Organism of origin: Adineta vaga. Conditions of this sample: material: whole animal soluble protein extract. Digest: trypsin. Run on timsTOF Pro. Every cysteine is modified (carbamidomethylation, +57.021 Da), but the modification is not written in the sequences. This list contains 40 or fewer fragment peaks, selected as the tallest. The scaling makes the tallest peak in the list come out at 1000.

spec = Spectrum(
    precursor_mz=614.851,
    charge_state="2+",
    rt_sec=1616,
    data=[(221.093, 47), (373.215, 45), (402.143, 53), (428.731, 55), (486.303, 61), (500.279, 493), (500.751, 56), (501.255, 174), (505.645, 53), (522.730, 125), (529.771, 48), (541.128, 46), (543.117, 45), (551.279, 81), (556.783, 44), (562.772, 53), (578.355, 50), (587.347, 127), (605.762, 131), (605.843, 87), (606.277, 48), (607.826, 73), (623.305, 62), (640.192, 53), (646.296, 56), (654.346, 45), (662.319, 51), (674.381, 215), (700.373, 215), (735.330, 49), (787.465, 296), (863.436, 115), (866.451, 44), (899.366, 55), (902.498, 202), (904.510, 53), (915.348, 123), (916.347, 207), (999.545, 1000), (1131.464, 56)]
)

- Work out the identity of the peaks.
  y3 (373.215); y4 (486.303); y9^2+ (500.279); y5 (587.347); prec-18^2+ (605.843); y6 (674.381); y7 (787.465); y8 (902.498); y9 (999.545)

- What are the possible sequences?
  TKPDLSTLPTR (prob. 99%)

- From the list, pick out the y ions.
  y3, y4, y5, y6, y7, y8 and y9.

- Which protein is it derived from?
  Dpy-30-like protein (EDS130_LOCUS11444, A0A814BXF8, Adineta ricciae), residues 65 to 75; it is shared, with other genes numbering 2.